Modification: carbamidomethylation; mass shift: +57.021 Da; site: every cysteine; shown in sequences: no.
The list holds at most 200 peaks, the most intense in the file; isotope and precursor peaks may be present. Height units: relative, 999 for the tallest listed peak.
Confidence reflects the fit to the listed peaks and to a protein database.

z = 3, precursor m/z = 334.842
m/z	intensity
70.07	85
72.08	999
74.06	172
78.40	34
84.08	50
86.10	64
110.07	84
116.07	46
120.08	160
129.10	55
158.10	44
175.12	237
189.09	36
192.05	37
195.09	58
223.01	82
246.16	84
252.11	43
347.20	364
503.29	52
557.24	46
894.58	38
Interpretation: GHGFTGVTAR (prob. 0.99)
Modifications: none
Elemental formula: C43H67N15O13
Theoretical neutral mass: 1001.5043 Da
Matched intensity: 82%
Backbone bonds with an ion: 7 of 9
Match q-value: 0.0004
Taxon: Sordaria macrospora
Observed mass: 1001.504 Da
Stretches of unproven order: G1-H2, F4-T5
Ions assigned: 72.08: immonium V; 74.06: immonium T; 110.07: immonium H; 120.08: immonium F; 158.10: y1-NH3; 175.12: y1; 195.09: b2; 246.16: y2; 252.11: b3; 347.20: y3; 503.29: y5; 557.24: b6

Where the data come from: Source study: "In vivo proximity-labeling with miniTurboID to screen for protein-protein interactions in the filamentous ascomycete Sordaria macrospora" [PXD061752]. The sample material stems from Sordaria macrospora. Recorded for this sample: material: mycelium, biotin affinity-enriched proteins; medium: Biomalt maize medium. Digestion was done with trypsin. Instrument of acquisition: Q Exactive HF. Fragment m/z values are singly charged equivalents where a charge could be assigned, and as recorded otherwise.